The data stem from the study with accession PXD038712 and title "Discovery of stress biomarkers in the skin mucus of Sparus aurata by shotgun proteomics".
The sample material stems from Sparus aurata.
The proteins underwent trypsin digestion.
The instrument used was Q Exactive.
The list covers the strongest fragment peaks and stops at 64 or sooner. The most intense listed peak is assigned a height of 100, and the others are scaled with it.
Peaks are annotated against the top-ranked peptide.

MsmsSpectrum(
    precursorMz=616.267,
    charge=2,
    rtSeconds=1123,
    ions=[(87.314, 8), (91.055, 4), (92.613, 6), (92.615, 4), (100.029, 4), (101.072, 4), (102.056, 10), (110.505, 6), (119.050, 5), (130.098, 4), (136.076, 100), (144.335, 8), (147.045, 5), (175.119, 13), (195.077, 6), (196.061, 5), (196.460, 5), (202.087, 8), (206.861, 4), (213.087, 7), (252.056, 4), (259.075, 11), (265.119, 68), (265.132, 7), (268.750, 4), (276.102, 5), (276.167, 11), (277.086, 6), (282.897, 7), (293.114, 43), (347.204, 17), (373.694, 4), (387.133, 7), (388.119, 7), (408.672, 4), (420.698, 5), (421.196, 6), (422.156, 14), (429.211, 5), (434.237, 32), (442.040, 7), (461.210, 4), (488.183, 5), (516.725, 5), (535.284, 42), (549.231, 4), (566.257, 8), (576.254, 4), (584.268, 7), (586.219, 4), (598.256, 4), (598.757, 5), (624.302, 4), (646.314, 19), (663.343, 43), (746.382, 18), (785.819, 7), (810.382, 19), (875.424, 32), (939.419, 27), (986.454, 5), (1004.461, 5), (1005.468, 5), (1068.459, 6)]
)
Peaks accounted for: 175.119 -> y1 | 276.167 -> y2 | 347.204 -> y3 | 434.237 -> y4 | 535.284 -> y5 | 663.343 -> y6 | 810.382 -> y7 | 939.419 -> y8 | 1068.459 -> y9 | 293.114 -> b2 | 422.156 -> b3 | 646.314 -> y6-NH3 | 746.382 -> y7-CH4SO | 875.424 -> y8-CH4SO | 461.210 -> y8-H2O²⁺ | 1004.461 -> y9-CH4SO | 265.119 -> a2 | 584.268 -> precursor-CH4SO²⁺ | 259.075 -> EM(ox)-H2O internal | 276.102 -> M(ox)Q internal | 277.086 -> EM(ox) internal | 101.072 -> Imm-Q | 102.056 -> Imm-E | 136.076 -> Imm-Y | 1005.468 -> y9-CH4SO+i
Proposed peptides: {"YEEM(ox)QTSATR": 0.99}
Formula: C49H78N14O21S | Monoisotopic mass: 1230.5187 Da | Share of listed intensity explained: 73% | Backbone bonds with an ion: 9 of 9 | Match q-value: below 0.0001 | Measured neutral mass: 1230.519 Da | Residues whose order the peaks leave open: none